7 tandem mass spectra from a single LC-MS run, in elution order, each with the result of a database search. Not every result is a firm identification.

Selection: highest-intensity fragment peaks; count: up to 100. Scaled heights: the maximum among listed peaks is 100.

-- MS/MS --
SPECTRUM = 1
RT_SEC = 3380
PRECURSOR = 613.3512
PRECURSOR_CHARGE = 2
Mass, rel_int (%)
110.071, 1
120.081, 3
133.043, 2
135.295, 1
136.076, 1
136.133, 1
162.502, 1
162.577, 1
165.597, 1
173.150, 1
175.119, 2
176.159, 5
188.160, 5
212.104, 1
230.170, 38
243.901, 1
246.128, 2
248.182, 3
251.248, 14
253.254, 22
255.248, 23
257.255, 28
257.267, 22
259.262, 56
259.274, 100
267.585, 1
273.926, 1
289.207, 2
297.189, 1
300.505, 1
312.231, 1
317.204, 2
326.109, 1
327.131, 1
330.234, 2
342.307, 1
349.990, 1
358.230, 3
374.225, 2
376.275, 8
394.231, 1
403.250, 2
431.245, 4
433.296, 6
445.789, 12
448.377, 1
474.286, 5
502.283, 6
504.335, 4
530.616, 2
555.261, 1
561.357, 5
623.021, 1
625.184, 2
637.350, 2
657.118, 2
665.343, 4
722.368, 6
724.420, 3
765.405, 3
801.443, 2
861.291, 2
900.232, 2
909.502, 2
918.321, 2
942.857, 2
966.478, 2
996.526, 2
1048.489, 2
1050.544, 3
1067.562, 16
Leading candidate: (+229.16)-SGGAYGAGK(+229.16), 90%
Mass error: +0.8 ppm
Share of listed intensity explained: 21%
Order not fixed by the main ion series: none
Explained peaks:
230.17,whole tag
376.28,y1
433.30,y2
502.28,b4
722.37,b6
474.29,a4
561.36,y4
431.25,b3
504.34,y3
665.34,b5
724.42,y5
289.21,a1
403.25,a3
909.50,y8
637.35,a5
374.23,b2
317.20,b1
136.08,Y immonium

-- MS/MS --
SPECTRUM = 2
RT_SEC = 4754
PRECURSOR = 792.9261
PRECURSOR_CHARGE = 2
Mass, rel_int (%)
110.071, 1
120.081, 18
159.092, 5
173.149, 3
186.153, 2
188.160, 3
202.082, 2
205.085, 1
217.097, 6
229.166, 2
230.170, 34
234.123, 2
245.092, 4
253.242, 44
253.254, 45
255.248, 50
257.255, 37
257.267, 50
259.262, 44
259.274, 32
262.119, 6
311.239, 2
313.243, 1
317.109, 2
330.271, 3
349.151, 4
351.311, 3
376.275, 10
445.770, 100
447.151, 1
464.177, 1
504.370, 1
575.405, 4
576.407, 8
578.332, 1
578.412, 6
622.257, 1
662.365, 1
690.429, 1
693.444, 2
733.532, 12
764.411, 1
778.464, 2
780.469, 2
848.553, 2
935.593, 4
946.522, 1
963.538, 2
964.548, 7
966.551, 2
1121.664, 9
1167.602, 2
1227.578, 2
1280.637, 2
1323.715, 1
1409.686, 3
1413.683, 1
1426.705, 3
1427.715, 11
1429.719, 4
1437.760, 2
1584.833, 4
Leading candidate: FNSDWSDK(+229.16)K(+229.16), 90%
Mass error: +1.7 ppm
Share of listed intensity explained: 19%
Order not fixed by the main ion series: none
Explained peaks:
230.17,whole tag
120.08,F immonium
733.53,y2
376.28,y1
1121.66,y5
262.12,b2
159.09,W immonium
935.59,y4
1584.83,prec
245.09,b2-NH3
349.15,b3
1437.76,y8
234.12,a2
848.55,y3
464.18,b4
1323.72,y7
447.15,b4-NH3
662.37,y7 2+

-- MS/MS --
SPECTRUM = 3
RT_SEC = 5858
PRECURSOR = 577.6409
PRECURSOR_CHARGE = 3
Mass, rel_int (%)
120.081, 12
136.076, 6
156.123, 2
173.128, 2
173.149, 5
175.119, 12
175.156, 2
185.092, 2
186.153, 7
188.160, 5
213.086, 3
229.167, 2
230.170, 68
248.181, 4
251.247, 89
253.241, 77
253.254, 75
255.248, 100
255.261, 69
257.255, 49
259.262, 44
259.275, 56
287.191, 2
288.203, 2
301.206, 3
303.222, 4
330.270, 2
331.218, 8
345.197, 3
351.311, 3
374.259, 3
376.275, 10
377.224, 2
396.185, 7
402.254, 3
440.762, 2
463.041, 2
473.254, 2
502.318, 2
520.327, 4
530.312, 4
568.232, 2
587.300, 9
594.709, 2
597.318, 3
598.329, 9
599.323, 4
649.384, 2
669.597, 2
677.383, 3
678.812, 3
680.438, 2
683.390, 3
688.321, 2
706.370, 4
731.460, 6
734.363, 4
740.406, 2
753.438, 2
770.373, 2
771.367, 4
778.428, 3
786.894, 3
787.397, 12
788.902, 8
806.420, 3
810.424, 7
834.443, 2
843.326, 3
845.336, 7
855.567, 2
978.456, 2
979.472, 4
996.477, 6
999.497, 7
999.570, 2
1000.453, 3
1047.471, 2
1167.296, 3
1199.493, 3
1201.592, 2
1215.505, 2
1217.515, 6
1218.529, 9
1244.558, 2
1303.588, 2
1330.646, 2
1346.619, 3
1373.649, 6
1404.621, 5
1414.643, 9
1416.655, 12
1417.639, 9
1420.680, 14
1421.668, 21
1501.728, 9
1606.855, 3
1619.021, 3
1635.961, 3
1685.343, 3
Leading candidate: (+229.16)-TAQFEGDLQNK(+229.16) plus a sodium ion in place of a proton (+21.982 Da), site not determined, 35%
Explained peaks:
230.17,whole tag
120.08,F immonium
376.28,y1
331.22,b1
731.46,y4
530.31,b3
303.22,a1
402.25,b2
677.38,b4
806.42,b5
374.26,a2
1000.45,b7
778.43,a5
1201.59,y8
649.38,a4
502.32,a3

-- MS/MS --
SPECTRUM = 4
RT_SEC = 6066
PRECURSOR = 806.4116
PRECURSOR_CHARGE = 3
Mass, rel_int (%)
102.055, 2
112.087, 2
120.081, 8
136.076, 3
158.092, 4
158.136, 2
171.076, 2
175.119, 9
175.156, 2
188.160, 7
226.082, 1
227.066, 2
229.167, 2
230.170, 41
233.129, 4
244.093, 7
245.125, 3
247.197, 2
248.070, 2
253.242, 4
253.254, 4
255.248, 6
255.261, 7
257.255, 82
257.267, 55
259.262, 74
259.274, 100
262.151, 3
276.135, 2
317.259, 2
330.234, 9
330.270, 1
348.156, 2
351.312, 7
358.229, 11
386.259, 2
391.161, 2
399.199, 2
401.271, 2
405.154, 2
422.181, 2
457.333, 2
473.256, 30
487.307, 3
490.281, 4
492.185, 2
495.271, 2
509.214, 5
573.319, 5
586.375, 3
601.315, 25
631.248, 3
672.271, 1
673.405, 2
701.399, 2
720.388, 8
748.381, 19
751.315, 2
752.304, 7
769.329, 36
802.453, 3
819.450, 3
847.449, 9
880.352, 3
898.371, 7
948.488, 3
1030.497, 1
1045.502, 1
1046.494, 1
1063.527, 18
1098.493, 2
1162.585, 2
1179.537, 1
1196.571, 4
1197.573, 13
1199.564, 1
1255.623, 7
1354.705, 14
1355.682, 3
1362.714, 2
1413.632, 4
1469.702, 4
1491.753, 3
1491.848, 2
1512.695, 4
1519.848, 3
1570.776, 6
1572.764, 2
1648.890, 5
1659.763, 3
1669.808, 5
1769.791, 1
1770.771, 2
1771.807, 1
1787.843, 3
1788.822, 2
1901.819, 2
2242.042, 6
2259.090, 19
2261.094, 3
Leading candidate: (+229.16)-QDQFVTDVK(+229.16)EPYSC(+57.02)SR, 75%
Explained peaks:
230.17,whole tag
769.33,y6
473.26,b2
601.32,b3
748.38,b4
1063.53,b7
1354.71,y9
358.23,b1
847.45,b5
330.23,a1
175.12,y1
120.08,F immonium
720.39,a4
898.37,y7
752.30,y6-NH3
1255.62,y8
1570.78,y11
573.32,a3
1648.89,b10
509.21,y4
158.09,y1-NH3
1519.85,b9
262.15,y2
245.13,y2-NH3
948.49,b6
880.35,y7-H2O
819.45,a5
586.38,int VK(+229.16)E
136.08,Y immonium
1162.59,b8
391.16,int DQF
1491.85,a9
673.41,int TDVK(+229.16)
422.18,y3
405.15,y3-NH3
751.32,y6-H2O
701.40,int DVK(+229.16)E
348.16,int PYS
492.19,y4-NH3
112.09,R-NH3 immonium
102.06,E immonium
672.27,y5
1046.49,b7-NH3
1045.50,b7-H2O
1030.50,y15 2+

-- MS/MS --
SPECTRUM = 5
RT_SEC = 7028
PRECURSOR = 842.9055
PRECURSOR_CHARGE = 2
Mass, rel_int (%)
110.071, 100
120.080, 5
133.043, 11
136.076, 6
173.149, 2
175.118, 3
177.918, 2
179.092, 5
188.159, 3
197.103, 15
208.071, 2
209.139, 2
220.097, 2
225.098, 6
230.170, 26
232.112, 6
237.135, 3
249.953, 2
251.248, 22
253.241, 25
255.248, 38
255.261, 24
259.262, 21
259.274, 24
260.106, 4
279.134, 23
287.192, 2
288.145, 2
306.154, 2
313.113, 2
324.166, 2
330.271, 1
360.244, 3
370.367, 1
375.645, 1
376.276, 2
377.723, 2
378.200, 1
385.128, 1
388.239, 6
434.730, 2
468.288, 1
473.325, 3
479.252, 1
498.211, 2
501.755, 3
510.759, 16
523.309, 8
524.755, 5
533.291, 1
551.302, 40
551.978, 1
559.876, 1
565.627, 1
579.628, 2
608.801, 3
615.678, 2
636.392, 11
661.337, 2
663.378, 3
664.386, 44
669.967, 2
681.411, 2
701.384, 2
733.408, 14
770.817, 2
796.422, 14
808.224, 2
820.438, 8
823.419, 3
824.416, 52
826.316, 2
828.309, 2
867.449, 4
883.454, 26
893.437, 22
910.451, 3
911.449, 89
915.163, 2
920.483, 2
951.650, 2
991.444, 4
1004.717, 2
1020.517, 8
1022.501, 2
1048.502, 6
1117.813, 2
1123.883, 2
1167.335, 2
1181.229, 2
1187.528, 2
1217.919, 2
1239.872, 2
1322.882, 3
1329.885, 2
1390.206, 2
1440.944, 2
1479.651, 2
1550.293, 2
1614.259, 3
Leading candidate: (+229.16)-GTYLC(+57.02)SHVC(+57.02)VPY, 99%
Mass error: +0.7 ppm
Share of listed intensity explained: 63%
Order not fixed by the main ion series: V8-C9, P11-Y12
Explained peaks:
110.07,H immonium
911.45,b6
824.42,b5
664.39,b4
551.30,b3
230.17,whole tag
883.45,a6
279.13,y2
893.44,b6-H2O
197.10,int SH-CO
796.42,a5
636.39,a4
133.04,C(cam) immonium
523.31,a3
1020.52,a7
388.24,b2
136.08,Y immonium
1048.50,b7
225.10,int SH
232.11,int VC(+57.02)-CO
524.76,b7 2+
260.11,int VC(+57.02)
360.24,a2
237.14,int HV
209.14,int HV-CO
306.15,int SHV-H2O
287.19,b1
498.21,int LC(+57.02)SH
324.17,int SHV
385.13,int C(+57.02)SH
533.29,b3-H2O
378.20,y3

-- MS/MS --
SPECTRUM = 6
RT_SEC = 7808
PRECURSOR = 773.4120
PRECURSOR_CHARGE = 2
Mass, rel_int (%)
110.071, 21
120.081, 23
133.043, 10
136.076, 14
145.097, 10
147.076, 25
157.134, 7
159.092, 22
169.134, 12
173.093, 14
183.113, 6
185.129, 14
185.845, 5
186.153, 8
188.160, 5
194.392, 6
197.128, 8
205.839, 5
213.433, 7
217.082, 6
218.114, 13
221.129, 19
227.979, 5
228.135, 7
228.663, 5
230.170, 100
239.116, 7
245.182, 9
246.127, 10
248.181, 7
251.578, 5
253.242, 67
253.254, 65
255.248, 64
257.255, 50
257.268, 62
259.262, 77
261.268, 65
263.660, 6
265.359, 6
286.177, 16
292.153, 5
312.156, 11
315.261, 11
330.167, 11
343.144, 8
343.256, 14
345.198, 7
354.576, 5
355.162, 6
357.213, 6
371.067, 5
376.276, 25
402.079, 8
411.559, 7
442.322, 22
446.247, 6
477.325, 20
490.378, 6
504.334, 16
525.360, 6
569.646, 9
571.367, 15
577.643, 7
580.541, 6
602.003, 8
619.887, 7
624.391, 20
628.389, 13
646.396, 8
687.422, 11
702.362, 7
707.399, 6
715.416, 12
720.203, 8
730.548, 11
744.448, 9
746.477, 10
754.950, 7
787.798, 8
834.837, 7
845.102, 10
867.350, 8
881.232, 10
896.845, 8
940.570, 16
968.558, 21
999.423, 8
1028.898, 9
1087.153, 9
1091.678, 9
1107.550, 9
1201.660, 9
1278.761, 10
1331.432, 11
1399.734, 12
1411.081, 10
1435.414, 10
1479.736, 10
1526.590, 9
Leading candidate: (+229.16)-LVEGSGPVC(+57.02)LSAQ, 80%
Explained peaks:
230.17,whole tag
147.08,y1
442.32,b2
968.56,b8
940.57,a8
571.37,b3
343.26,b1
218.11,y2
628.39,b4
1399.73,b12
715.42,b5
315.26,a1
687.42,a5
133.04,C(cam) immonium

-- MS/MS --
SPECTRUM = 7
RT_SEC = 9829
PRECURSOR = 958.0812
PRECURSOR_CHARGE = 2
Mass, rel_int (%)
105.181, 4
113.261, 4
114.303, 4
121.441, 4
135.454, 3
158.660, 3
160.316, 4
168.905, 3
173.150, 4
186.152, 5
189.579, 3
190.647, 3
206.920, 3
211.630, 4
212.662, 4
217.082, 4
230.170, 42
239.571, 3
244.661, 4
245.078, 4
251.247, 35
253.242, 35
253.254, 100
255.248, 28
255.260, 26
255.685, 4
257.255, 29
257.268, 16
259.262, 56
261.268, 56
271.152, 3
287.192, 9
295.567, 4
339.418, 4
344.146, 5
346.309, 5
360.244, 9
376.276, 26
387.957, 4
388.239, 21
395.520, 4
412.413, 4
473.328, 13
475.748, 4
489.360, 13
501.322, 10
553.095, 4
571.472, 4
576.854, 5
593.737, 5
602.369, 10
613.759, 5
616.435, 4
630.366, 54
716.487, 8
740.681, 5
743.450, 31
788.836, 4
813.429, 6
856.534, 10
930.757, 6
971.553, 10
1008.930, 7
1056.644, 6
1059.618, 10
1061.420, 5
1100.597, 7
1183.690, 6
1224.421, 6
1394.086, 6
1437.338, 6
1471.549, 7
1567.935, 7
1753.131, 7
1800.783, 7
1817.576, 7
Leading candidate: (+229.16)-GTIEILN(+0.98)EVNLIK(+229.16), 99%
Mass error: +1.8 ppm
Share of listed intensity explained: 32%
Order not fixed by the main ion series: N10-L11
Explained peaks:
630.37,b4
230.17,whole tag
743.45,b5
376.28,y1
388.24,b2
473.33,a3
489.36,y2
971.55,b7
501.32,b3
602.37,a4
1059.62,y7
856.53,b6
287.19,b1
360.24,a2
716.49,y4
1100.60,b8
344.15,int N(+0.98)EV

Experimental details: Material from Mytilus galloprovincialis was analysed. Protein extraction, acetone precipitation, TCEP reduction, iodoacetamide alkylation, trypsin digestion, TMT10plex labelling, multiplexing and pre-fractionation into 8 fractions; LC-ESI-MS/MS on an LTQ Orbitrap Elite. The sample: material: oocytes; multiplexed conditions: seawater control, DMSO 1.5 M, ethylene glycol 1.5 M, each cryoprotectant with flash freezing or monitored slow freezing; fraction: 4. Peptides were generated by digestion with trypsin. Tandem mass spectra were obtained on LTQ Orbitrap Elite.